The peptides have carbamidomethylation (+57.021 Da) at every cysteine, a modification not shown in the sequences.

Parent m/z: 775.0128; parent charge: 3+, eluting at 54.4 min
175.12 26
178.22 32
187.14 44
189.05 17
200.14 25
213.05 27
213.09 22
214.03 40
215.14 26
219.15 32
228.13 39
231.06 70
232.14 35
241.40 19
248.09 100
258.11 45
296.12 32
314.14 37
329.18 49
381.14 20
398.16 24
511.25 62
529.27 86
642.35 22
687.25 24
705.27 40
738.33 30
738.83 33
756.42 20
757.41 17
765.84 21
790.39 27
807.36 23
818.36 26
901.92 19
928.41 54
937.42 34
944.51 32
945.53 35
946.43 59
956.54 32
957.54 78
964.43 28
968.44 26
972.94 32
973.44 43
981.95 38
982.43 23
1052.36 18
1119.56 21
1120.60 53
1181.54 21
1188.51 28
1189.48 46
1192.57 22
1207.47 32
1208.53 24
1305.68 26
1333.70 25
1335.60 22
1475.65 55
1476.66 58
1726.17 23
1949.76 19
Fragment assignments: 248.09 = y(2) | 705.27 = b(6) | 818.36 = b(7) | 1335.60 = b(11) | 946.43 = b(17)^2 | 981.95 = b(18)^2 | 231.06 = y(2)-NH3 | 687.25 = b(6)-H2O | 928.41 = b(8)-H2O | 1189.48 = b(10)-H2O | 765.84 = b(13)-NH3^2 | 937.42 = b(17)-H2O^2 | 972.94 = b(18)-H2O^2 | 973.44 = b(18)-NH3^2 | 314.14 = internal PDT | 329.18 = internal GSAL
Shortlist:
#1 ESGYMHIQCTKPDTVGSALND [very likely]
PTMs: only the fixed ones; Calculated monoisotopic mass: 2322.0256 Da; Mass error: -3.9 ppm; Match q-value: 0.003; Source protein: Epoxide hydrolase 1 (EPHX1, P07099); Position in protein: 296-316; Organism: Homo sapiens; Peptide ends: one end was not made by the enzyme

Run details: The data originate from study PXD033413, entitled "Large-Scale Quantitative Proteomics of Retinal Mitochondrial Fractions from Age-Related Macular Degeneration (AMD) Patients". Species of origin: Homo sapiens. The sample: material: retinal pigment epithelium, organelle-enriched fraction; clinical group: no AMD (Minnesota Grading System stage 1). Protein cleavage by trypsin. Acquisition was done on Orbitrap Fusion Lumos.